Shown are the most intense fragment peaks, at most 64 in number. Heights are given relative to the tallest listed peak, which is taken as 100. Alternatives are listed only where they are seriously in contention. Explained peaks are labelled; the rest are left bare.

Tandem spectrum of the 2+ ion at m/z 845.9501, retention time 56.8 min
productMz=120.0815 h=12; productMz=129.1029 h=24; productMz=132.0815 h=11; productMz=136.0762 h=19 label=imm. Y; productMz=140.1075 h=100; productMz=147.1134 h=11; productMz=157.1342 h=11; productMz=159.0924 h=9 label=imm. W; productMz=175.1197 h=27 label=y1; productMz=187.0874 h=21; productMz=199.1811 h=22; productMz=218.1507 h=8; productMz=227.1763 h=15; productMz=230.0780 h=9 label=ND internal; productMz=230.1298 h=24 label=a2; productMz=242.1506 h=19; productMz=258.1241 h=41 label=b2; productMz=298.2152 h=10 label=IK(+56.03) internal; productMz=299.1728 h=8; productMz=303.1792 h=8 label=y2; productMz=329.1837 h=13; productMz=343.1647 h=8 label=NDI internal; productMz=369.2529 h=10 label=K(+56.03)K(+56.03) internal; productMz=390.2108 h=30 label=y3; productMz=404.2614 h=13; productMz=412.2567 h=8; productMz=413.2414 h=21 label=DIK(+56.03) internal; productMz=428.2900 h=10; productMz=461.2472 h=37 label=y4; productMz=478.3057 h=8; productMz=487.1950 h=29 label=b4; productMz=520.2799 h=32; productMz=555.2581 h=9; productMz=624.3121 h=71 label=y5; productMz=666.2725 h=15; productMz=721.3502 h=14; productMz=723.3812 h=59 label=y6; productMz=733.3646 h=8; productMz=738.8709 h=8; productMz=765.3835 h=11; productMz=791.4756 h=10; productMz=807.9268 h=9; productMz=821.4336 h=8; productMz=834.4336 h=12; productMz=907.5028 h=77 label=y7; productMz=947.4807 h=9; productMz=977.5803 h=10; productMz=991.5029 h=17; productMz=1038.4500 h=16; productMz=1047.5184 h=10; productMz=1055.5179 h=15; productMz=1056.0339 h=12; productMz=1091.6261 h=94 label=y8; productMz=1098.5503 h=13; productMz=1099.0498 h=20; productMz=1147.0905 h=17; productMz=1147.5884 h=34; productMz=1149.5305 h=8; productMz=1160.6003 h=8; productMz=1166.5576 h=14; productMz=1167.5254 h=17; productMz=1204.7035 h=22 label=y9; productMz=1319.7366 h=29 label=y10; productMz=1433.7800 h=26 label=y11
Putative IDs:
* AWNDIK(+56.03)K(+56.03)VYASQR, probable, 90%
Mods: propionylation on K6 and propionylation on K7
Share of listed intensity explained: 50%
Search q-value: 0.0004
Precursor neutral mass: 1689.886 Da
Order taken from the database: A1-W2

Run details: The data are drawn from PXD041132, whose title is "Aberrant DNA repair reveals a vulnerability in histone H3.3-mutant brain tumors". Organism: Homo sapiens. The peptides result from digestion with trypsin. Fragment spectra were generated by HCD and measured on Q Exactive HF.